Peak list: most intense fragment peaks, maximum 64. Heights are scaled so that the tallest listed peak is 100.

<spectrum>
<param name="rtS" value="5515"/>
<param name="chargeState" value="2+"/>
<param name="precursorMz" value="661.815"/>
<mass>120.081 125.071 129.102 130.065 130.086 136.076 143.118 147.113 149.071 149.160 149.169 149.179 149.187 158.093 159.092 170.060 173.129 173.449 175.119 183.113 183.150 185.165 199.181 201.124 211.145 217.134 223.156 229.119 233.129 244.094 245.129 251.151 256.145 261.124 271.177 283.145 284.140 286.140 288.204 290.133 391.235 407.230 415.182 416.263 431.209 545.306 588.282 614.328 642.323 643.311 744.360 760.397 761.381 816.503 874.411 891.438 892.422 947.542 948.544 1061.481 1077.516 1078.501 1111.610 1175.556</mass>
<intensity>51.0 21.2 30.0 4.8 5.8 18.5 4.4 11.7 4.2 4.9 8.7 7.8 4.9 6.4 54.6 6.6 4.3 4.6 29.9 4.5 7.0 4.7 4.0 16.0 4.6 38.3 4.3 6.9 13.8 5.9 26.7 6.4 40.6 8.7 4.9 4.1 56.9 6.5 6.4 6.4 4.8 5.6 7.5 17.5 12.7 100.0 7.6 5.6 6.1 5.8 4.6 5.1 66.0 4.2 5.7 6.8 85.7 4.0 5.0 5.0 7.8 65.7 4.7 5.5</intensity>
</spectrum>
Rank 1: FPWMTN[+0.9840]EQIR
Match confidence: high
Chemical formula: C60H87N15O17S
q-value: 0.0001
Protein's organism: Fusobacterium nucleatum
Neutral mass: 1321.615 Da
Peak annotations: {"120.081": "F immonium", "158.093": "y1-NH3", "159.092": "W immonium", "175.119": "y1", "217.134": "a2", "245.129": "b2", "256.145": "internal PW-CO", "271.177": "y2-NH3", "284.140": "internal PW", "288.204": "y2", "415.182": "internal PWM", "416.263": "y3", "431.209": "b3", "545.306": "y4", "588.282": "y9++", "642.323": "y5-H2O", "643.311": "y5-NH3", "744.360": "y6-NH3", "761.381": "y6", "874.411": "y7-H2O", "892.422": "y7", "1061.481": "y8-NH3", "1078.501": "y8", "1175.556": "y9"}

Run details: The sample was obtained from Fusobacterium nucleatum subsp. nucleatum ATCC 23726. Experimental condition: strain: ATCC 23726; material: cells; genome: NZ_CP028109.1. Protein cleavage by trypsin. Instrument used: Orbitrap Fusion. Fragmentation used: HCD.